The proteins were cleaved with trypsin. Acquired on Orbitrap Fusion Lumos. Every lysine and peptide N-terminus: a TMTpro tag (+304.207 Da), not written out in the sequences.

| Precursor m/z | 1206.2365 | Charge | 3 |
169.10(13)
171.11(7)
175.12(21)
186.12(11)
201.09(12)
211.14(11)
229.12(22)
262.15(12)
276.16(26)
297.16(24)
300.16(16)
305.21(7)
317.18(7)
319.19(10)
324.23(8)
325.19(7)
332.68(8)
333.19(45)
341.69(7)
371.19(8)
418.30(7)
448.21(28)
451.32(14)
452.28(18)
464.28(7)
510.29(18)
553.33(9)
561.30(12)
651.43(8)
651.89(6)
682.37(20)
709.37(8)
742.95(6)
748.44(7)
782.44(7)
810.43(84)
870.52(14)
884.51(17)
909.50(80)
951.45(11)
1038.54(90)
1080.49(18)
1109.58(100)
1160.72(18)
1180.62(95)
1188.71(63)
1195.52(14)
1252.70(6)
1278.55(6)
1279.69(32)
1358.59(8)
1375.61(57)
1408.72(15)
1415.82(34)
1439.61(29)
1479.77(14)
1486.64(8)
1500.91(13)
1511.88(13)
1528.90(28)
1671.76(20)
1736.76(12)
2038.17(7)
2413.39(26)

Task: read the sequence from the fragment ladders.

The neutral mass of the precursor (m/z 1206.2365, 3+) is 3615.688 Da.

With water plus a proton (19.018) as the starting point, the y ladder from the C-terminus reads:
y1 175.12: +156.10 = R
y2 262.15: +87.03 = S
y3 333.19: +71.04 = A
y4 448.21: +115.02 = D
y5 561.30: +113.09 = L/I
y(n) 951.45: +390.15 = a gap, left open
y(n) 1080.49: +129.04 = E
y(n) 1195.52: +115.03 = D
y(n) 1439.61: +244.09 = a mass that would fit M(+15.99) + P
From the last y ion to the whole peptide (MH+): 2177.08 = a gap, left open

The b ions, taken from the N-terminus, build up from a proton (1.007):
b1 452.28: +451.27 = F with the terminal +304.21
b2 553.33: +101.05 = T
b3 682.37: +129.04 = E
b4 810.43: +128.06 = Q
b5 909.50: +99.07 = V
b6 1038.54: +129.04 = E
b7 1109.58: +71.04 = A
b8 1180.62: +71.04 = A
b9 1279.69: +99.07 = V
b10 1408.72: +129.03 = E
b11 1479.77: +71.05 = A

b 1479.77 plus y 1439.61 differs from the neutral mass plus two protons by 698.32 = a gap, left open

Together the steps give FTEQVEAAVEA{698.32}{244.09}DE{390.15}LDASR, with each open stretch written as its mass. Read L as L or I.

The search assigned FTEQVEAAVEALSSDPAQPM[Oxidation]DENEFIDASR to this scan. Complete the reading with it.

Gap 698.32 -> LSSDPAQ (698.324)
Gap 244.09 -> PM[Oxidation] (244.088)
Gap 390.15 -> NEF (390.154)
Total: 3615.685 Da calculated, 3615.688 Da from the precursor.

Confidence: almost certain
Fragment ions: 169.10: internal PA, 171.11: internal AV, 175.12: y1+, 201.09: internal EA, 229.12: internal VE, 262.15: y2+, 297.16: internal PAQ, 300.16: internal VEA, 305.21: intact tag, 333.19: y3+, 371.19: internal VEAA, 448.21: y4+, 452.28: b1+, 553.33: b2+, 561.30: y5+, 682.37: b3+, 782.44: a4+, 810.43: b4+, 909.50: b5+, 951.45: y8+, 1038.54: b6+, 1080.49: y9+, 1109.58: b7+, 1180.62: b8+, 1195.52: y10+, 1279.69: b9+, 1375.61: y12-CH4SO+, 1408.72: b10+, 1439.61: y12+, 1479.77: b11+, 1671.76: y15-CH4SO+